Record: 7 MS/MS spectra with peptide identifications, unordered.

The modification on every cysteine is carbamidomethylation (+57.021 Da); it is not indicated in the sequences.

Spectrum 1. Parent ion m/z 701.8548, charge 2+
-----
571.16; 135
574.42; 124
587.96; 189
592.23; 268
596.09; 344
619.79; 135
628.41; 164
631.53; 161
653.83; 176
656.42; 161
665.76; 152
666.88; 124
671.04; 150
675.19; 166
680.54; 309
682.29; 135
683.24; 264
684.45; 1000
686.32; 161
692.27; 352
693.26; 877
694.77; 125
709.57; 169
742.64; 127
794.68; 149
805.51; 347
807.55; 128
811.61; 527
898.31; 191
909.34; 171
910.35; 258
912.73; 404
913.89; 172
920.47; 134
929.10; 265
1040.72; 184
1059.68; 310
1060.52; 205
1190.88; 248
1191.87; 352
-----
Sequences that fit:
1. IVMFTGDYITSR (90%)
Intensity explained: 36%; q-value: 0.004; Order not shown by the fragments: I1-V2, G6-I9, T10-R12
Labelled peaks:
- b5-H2O, 574.42
- y10++, 596.09
- b6-H2O, 631.53
- p-H2O++, 693.26
- y7, 811.61
- y8, 912.73
- y8 13C, 913.89
- b9, 1040.72
- y9, 1059.68
- y9 13C, 1060.52
- y10, 1190.88

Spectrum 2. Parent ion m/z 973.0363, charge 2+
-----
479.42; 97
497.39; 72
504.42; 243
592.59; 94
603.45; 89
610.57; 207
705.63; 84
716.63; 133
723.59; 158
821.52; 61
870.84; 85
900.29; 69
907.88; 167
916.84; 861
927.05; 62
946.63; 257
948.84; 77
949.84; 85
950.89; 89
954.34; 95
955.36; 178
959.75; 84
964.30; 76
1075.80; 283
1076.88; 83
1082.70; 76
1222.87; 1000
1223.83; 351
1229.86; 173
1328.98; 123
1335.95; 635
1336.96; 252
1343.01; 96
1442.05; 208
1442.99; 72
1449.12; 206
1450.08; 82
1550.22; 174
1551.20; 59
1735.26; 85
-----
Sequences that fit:
1. IPGGATLIFETELVSVNGK (99%)
Intensity explained: 88%; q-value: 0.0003; Order not shown by the fragments: G3-A5, T11-E12, S15-K19
Labelled peaks:
- b6-H2O, 479.42
- b6, 497.39
- y5, 504.42
- b7-H2O, 592.59
- y6, 603.45
- b7, 610.57
- b8-H2O, 705.63
- y7, 716.63
- b8, 723.59
- b9, 870.84
- y18-H2O++, 907.88
- y18++, 916.84
- y9, 946.63
- p-H2O++, 964.30
- y10, 1075.80
- y10 13C, 1076.88
- b11-H2O, 1082.70
- y11, 1222.87
- y11 13C, 1223.83
- b12, 1229.86
- y12, 1335.95
- y12 13C, 1336.96
- b13, 1343.01
- b14, 1442.05
- b14 13C, 1442.99
- y13, 1449.12
- y13 13C, 1450.08
- y14, 1550.22
- y14 13C, 1551.20
- y17, 1735.26

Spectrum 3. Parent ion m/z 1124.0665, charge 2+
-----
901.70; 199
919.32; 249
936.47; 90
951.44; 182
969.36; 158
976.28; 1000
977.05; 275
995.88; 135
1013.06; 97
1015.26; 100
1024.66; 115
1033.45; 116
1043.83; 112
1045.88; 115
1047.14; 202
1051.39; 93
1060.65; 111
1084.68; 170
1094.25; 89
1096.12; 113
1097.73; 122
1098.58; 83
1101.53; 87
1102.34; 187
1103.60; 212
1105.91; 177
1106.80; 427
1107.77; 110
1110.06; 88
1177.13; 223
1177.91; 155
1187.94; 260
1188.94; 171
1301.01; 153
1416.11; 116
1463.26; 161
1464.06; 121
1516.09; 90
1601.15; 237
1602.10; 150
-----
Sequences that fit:
1. GQAYNINADIAAGEIAASLGAEK (90%)
Intensity explained: 20%; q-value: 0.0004; Order not shown by the fragments: G1-I6, N7-A8, G13-K23
Labelled peaks:
- b10-NH3, 1043.83
- y11, 1045.88
- b10, 1060.65
- y13, 1187.94
- y13 13C, 1188.94
- y14, 1301.01
- y15, 1416.11
- y17, 1601.15
- y17 13C, 1602.10

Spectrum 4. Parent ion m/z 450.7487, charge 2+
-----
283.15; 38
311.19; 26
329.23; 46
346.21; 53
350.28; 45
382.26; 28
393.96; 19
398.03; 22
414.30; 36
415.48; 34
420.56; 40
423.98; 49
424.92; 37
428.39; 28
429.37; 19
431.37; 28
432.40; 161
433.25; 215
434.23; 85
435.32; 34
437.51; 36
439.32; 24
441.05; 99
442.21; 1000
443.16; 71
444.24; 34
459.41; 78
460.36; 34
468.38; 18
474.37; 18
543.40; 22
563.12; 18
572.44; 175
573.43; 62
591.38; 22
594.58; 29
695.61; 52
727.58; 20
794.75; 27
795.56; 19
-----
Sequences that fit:
1. GDGVLINGR (90%)
Intensity explained: 15%; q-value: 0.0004; Order not shown by the fragments: G1-V4, N7-R9
Labelled peaks:
- b4-H2O, 311.19
- y3, 346.21
- a5, 414.30
- y4, 459.41
- y5, 572.44
- y5 13C, 573.43

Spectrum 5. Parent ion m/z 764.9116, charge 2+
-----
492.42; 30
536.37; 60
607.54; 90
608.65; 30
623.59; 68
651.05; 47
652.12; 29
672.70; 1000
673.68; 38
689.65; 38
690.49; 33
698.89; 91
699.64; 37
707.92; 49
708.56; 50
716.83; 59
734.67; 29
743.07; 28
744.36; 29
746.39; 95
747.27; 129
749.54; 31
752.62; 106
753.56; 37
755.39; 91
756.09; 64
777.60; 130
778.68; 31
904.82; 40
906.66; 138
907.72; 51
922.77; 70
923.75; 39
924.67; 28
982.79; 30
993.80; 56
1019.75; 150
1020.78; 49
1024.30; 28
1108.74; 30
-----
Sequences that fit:
1. GGAPGGLIEGIADFVR (99%)
Intensity explained: 69%; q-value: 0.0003; Order not shown by the fragments: G1-A3, P4-L7, G10-I11, F14-R16
Labelled peaks:
- b7-H2O, 492.42
- y4, 536.37
- y5, 607.54
- y5 13C, 608.65
- b8, 623.59
- y13++, 672.70
- b9-H2O, 734.67
- b9, 752.62
- b9 13C, 753.56
- p-H2O++, 756.09
- y7, 777.60
- y7 13C, 778.68
- y8, 906.66
- y8 13C, 907.72
- b11, 922.77
- b11 13C, 923.75
- b12, 993.80
- y9, 1019.75
- y9 13C, 1020.78
- b13, 1108.74

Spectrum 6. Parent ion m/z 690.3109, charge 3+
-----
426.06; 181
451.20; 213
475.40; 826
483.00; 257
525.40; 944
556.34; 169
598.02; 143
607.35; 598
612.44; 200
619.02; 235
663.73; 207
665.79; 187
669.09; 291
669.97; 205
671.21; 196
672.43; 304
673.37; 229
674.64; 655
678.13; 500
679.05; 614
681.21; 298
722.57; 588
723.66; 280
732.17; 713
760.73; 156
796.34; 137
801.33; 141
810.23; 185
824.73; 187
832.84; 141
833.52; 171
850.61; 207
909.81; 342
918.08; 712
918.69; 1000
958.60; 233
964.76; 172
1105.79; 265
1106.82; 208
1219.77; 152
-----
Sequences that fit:
1. AYGIEHWTFNQDGVM[Oxidation]ER (99%)
Intensity explained: 46%; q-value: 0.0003; Order not shown by the fragments: A1-Y2, G3-I4, E5-T8, M15-R17
Labelled peaks:
- y7++, 426.06
- y3, 451.20
- y8++, 483.00
- y9++, 556.34
- y10-H2O++, 598.02
- y5, 607.35
- b11++, 674.64
- y6, 722.57
- y6 13C, 723.66
- b12++, 732.17
- b13++, 760.73
- b14++, 810.23
- y13++, 832.84
- y7, 850.61
- y15++, 918.08
- b8, 958.60
- y8, 964.76
- b9, 1105.79
- b9 13C, 1106.82
- b10, 1219.77

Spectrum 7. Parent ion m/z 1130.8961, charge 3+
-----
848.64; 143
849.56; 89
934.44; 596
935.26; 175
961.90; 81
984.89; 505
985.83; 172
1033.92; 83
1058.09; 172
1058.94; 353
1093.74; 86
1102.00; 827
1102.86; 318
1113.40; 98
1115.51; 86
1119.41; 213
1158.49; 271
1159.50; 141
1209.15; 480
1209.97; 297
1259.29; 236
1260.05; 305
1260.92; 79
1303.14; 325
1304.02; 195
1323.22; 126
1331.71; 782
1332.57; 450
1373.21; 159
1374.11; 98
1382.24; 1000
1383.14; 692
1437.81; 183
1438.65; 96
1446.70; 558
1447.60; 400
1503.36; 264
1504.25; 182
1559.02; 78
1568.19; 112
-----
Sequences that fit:
1. WAELETGSTTLSFTPLEQHETAITGGVQTASK (90%)
Intensity explained: 33%; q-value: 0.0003; Order not shown by the fragments: W1-L4, E5-G7, P15-I23, T24-K32
Labelled peaks:
- y9, 848.64
- y9 13C, 849.56
- y18++, 934.44
- y19++, 984.89
- y20++, 1058.09
- y21++, 1102.00
- y12-H2O, 1115.51
- y22++, 1158.49
- y24++, 1259.29
- y25++, 1303.14
- y28++, 1446.70

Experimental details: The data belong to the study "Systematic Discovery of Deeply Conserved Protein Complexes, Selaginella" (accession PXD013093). This one is from Selaginella moellendorffii. Digestion enzyme: trypsin. Spectra from Orbitrap Fusion Lumos. Fragment m/z values are accurate only to about 0.5.